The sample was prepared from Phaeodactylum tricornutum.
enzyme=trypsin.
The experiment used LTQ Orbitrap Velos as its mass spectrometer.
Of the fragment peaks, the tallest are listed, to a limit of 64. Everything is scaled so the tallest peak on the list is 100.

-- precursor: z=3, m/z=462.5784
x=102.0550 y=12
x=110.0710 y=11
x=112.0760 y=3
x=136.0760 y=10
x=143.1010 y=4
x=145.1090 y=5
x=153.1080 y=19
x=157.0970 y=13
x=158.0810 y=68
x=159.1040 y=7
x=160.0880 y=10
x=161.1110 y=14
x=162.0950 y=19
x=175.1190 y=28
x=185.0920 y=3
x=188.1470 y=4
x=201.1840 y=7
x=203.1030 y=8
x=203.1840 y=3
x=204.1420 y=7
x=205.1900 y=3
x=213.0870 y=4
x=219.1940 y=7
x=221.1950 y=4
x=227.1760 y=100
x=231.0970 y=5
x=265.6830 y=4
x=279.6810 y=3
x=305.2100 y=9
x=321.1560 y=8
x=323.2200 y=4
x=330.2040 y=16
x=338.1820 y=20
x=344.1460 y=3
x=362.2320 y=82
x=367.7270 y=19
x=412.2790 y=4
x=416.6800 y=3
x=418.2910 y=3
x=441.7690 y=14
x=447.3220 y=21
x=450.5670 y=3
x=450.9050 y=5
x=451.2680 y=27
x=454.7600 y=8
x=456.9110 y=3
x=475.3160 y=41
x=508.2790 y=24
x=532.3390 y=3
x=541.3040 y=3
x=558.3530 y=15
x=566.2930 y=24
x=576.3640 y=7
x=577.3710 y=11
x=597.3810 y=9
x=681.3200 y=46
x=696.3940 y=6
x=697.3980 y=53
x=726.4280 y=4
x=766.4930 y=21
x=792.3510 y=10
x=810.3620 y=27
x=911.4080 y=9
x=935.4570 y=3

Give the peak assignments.
175.1190 y1 +R, 338.1820 y2 +Y, 451.2680 y3 +L, 566.2930 y4 +D, 681.3200 y5 +D, 810.3620 y6 +E, 911.4080 y7 +T, 362.2320 b1 +[iTRAQ8plex]-G, 475.3160 b2 +L, 576.3640 b3 +T, 935.4570 b6 +EDD, 321.1560 y2-NH3, 792.3510 y6-H2O, 558.3530 b3-H2O, 447.3220 a2, 203.1030 int. TE-CO, 213.0870 int. TE-H2O, 231.0970 int. TE, 344.1460 int. DDL, 102.0550 imm. E, 136.0760 imm. Y, 305.2100 cleaved tag

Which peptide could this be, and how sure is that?
[iTRAQ8plex]-GLTEDDLYR
Reliability: 0.99